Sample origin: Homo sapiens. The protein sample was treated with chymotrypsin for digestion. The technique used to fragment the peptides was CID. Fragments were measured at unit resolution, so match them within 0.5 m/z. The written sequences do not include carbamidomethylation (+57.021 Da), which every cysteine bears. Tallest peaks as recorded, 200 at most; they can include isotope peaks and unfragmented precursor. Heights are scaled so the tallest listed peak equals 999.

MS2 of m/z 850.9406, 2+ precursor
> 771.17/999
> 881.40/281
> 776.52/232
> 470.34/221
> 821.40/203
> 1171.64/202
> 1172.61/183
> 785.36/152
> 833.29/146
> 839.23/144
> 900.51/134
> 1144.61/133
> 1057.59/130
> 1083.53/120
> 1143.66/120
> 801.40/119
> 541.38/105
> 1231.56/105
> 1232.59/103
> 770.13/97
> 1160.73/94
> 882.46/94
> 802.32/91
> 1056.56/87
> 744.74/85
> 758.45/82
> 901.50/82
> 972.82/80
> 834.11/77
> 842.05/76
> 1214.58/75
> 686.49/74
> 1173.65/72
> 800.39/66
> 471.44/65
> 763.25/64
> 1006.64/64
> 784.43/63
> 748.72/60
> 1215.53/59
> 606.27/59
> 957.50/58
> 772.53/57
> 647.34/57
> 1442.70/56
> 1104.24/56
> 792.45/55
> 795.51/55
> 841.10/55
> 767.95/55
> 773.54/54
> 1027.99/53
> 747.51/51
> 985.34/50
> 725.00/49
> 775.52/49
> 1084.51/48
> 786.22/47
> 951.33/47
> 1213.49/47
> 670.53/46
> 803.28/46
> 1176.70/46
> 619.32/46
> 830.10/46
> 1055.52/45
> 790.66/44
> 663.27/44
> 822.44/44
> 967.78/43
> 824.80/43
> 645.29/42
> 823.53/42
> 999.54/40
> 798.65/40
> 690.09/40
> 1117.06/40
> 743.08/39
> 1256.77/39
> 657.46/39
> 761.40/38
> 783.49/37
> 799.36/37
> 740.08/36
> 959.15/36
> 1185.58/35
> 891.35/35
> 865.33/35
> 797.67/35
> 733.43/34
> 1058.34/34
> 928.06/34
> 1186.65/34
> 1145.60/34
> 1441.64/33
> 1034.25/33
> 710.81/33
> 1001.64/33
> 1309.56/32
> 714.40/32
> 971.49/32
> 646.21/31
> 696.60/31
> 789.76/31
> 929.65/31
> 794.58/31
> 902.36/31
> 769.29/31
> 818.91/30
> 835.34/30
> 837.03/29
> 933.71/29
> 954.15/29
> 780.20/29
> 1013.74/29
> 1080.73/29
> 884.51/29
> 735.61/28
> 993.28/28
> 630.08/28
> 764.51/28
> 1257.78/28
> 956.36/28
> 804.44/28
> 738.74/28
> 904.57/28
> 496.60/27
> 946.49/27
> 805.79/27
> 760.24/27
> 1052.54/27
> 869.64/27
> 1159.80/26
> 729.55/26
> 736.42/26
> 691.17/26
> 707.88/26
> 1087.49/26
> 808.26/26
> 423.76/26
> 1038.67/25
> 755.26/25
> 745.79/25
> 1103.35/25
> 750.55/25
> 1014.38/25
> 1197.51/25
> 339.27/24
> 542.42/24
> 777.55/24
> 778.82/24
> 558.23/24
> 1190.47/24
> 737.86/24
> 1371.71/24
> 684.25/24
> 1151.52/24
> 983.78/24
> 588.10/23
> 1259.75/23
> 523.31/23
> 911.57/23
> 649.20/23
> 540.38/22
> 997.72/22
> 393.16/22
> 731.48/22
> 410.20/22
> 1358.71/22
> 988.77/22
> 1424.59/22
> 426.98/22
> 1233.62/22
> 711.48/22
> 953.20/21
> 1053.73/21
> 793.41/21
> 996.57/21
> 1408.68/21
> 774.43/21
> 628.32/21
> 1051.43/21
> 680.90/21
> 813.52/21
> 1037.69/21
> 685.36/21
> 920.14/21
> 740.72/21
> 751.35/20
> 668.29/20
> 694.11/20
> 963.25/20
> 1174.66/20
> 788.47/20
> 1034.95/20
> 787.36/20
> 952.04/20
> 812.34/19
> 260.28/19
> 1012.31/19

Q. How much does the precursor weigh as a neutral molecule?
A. 1699.867 Da; that is (m/z − 1.00728) times 2.

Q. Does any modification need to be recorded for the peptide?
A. The answer is no.

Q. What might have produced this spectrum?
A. SNGADLSGVTEEAPLKL (firm)

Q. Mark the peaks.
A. 470.34 -> y4, 785.36 -> b16 2+, 900.51 -> y8, 1143.66 -> y11, 801.40 -> b9, 541.38 -> y5, 1231.56 -> b13, 1232.59 -> b13 isotope, 1056.56 -> y10, 901.50 -> y8 isotope, 1214.58 -> b13-NH3, 471.44 -> y4 isotope, 1215.53 -> b13-NH3 isotope, 645.29 -> b7, 999.54 -> y9, 1256.77 -> y12, 1441.64 -> b15, 1257.78 -> y12 isotope, 542.42 -> y5 isotope, 558.23 -> b6, 1371.71 -> y13, 260.28 -> y2